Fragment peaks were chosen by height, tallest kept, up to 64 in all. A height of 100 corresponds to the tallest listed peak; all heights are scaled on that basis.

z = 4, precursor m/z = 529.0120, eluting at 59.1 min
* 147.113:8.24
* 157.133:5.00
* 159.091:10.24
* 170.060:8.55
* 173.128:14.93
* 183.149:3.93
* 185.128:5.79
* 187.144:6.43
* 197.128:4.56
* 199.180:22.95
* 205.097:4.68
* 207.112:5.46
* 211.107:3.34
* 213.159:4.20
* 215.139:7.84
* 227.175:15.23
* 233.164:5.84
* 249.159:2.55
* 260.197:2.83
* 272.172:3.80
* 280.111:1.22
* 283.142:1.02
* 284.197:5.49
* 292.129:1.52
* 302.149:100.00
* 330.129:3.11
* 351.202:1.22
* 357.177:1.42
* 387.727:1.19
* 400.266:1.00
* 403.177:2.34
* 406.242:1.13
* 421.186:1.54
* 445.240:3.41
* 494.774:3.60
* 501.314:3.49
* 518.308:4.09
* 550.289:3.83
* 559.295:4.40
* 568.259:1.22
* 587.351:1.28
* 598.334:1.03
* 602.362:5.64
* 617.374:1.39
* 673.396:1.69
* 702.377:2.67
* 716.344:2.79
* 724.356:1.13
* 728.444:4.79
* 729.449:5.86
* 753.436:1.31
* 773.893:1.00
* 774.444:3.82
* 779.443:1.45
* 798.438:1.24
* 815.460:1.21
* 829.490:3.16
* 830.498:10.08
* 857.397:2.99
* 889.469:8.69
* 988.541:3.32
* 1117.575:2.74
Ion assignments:
159.091  imm(W)
207.112  a2+
272.172  y2+
387.727  y7++
400.266  y3+
403.177  b3-H2O+
421.186  b3+
445.240  y8++
494.774  y9++
501.314  y4+
550.289  y10-H2O++
559.295  y10++
568.259  b4+
602.362  y5+
673.396  y6+
774.444  y7+
889.469  y8+
988.541  y9+
1117.575  y10+
Candidates:
* FSWFVDDVEVN[+0.9840]TATTKPR 99%
Modifications: deamidation on N11
Elemental formula: C96H141N23O31
Calculated monoisotopic mass: 2112.0164 Da
Error: +1.2 ppm
Intensity explained: 20%
Bond coverage: 11 of 17
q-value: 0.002

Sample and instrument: The sample was sourced from Bos taurus. Proteins were proteolysed with trypsin. The experiment used Q Exactive HF as its mass spectrometer.